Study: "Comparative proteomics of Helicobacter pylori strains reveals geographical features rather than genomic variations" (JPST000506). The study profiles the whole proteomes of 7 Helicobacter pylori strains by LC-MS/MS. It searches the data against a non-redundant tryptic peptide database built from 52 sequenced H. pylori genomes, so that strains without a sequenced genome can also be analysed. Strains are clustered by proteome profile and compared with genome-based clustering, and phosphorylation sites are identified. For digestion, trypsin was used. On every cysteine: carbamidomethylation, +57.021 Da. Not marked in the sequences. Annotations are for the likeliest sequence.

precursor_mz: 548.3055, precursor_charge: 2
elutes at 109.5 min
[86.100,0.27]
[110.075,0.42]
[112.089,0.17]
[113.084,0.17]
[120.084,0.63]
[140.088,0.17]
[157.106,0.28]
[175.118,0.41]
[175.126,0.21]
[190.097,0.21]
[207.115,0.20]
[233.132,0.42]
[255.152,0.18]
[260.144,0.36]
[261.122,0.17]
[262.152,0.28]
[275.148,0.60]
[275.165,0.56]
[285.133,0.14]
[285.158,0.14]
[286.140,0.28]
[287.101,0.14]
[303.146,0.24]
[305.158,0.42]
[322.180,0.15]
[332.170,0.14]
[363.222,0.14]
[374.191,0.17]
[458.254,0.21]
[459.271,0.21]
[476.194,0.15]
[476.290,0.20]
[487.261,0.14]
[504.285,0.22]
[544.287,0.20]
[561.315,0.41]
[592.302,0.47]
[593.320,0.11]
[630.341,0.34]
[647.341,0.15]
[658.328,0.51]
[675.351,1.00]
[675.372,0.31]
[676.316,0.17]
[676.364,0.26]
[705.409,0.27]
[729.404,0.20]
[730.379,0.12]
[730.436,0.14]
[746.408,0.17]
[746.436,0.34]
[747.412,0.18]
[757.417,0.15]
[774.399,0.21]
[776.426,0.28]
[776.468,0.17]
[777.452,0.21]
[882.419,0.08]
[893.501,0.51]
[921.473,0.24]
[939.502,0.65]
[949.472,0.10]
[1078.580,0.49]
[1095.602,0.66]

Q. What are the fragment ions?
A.
175.118 y1 +R
322.180 y2 +F
705.409 y6
776.426 y7 +A
939.502 y8 +Y
504.285 b4
561.315 b5 +G
675.351 b6 +N
921.473 b8 +VF
157.106 y1-18
305.158 y2-17
303.146 b2-17
487.261 b4-17
544.287 b5-17
658.328 b6-17
1095.602 parent
120.084 F immonium

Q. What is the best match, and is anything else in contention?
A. RYAIGNVFR [99%]

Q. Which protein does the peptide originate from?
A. Histidine--tRNA ligase (hisS, P56455, Helicobacter pylori), residues 101 to 109.

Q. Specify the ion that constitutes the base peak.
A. The peak at m/z 675.351 is the ion b6, which here means the first 6 residues (RYAIGN), charge 1+.

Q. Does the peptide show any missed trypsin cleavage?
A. The peptide has 1, after R1.